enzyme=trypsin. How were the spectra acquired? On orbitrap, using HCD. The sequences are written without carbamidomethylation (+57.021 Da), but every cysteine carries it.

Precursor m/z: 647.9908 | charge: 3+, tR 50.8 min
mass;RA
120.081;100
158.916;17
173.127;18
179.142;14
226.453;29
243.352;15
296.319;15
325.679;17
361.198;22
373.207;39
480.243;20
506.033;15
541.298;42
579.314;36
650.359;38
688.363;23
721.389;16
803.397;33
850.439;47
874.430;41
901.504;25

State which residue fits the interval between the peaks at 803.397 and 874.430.
Gap 71.033: alanine (A), residue mass 71.037.

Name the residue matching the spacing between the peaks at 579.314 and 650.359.
The difference is 71.045, which corresponds to alanine (A), residue mass 71.037.

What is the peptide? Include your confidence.
PVDPAVAAEFAADFPAPEK
Chance of being right: 99%

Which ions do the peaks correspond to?
m/z 120.081: imm F
m/z 850.439: b9
m/z 541.298: y5
m/z 874.430: y8
m/z 373.207: y3
m/z 650.359: b7
m/z 579.314: b6
m/z 803.397: y7
m/z 688.363: y6
m/z 480.243: b5
m/z 721.389: b8